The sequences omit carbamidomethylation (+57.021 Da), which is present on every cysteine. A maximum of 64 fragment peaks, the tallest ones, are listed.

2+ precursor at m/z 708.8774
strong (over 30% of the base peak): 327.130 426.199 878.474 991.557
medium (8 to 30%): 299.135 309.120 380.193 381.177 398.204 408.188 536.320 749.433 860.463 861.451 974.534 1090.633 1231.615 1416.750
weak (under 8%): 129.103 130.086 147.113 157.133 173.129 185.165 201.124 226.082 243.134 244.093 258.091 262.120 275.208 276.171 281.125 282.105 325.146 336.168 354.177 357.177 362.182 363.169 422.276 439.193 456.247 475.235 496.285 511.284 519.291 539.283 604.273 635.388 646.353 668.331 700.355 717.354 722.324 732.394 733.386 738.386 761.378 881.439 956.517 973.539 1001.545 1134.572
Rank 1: [Gln->pyro-Glu]-QNTVIENVNFKK (99%)
Mods: cyclisation to pyroglutamate on the N-terminus
Elemental formula: C63H101N17O20
Calculated monoisotopic mass: 1415.7409 Da
Precursor neutral mass: 1415.740 Da
Ions assigned: [(129.103, "y(1)-H2O"), (130.086, "y(1)-NH3"), (147.113, "y(1)"), (173.129, "internal-TV-CO"), (201.124, "internal-TV"), (226.082, "b(2)"), (243.134, "internal-IE"), (244.093, "internal-EN"), (262.120, "internal-NF"), (275.208, "y(2)"), (276.171, "internal-FK"), (299.135, "a(3)"), (309.120, "b(3)-H2O"), (327.130, "b(3)"), (357.177, "internal-IEN"), (398.204, "a(4)"), (408.188, "b(4)-H2O"), (422.276, "y(3)"), (426.199, "b(4)"), (456.247, "internal-VIEN"), (496.285, "y(8)++"), (511.284, "a(5)"), (519.291, "y(4)-NH3"), (536.320, "y(4)"), (539.283, "b(5)"), (635.388, "y(5)"), (668.331, "b(6)"), (749.433, "y(6)"), (860.463, "y(7)-H2O"), (861.451, "y(7)-NH3"), (878.474, "y(7)"), (881.439, "b(8)"), (973.539, "y(8)-H2O"), (974.534, "y(8)-NH3"), (991.557, "y(8)"), (1090.633, "y(9)"), (1416.750, "parent")]

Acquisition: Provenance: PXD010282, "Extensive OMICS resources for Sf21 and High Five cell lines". The study covers Spodoptera frugiperda and Trichoplusia ni. Sample conditions: strain: High Five; material: cells; extract: tryptic peptides, high pH reversed-phase prefractionated; method: MaxQuant Andromeda peak list, HCD FTMS. Proteins were digested with trypsin. Multiply charged fragments may be listed at their singly charged m/z, since the data were charge-deconvoluted.